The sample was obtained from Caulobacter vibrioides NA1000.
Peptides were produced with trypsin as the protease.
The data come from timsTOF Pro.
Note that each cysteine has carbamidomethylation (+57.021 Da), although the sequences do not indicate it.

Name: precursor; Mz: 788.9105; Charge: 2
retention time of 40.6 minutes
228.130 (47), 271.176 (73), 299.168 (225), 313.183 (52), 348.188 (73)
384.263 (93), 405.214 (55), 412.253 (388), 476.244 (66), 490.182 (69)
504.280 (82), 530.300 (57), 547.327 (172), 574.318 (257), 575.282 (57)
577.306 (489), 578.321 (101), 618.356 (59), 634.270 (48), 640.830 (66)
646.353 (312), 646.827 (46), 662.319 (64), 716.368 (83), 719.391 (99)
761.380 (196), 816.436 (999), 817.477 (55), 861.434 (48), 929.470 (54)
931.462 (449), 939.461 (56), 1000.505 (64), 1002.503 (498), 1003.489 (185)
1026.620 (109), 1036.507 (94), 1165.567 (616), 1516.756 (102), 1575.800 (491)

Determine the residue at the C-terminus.
The residue is arginine (R).

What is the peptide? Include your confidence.
1. AVGALYADPAAPFTGR: 99%

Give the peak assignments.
{"y8": 816.44, "y11": 1165.57, "y10": 1002.50, "y5": 577.31, "y9": 931.46, "b5": 412.25, "b7": 646.35, "b4": 299.17, "b8": 761.38, "y7": 719.39, "a4": 271.18, "ALY internal": 348.19, "b11": 1000.51, "a7": 618.36, "GALY internal": 405.21, "b10": 929.47}

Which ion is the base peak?
That peak, m/z 816.436, is y8: the last 8 residues (PAAPFTGR), charge 1+.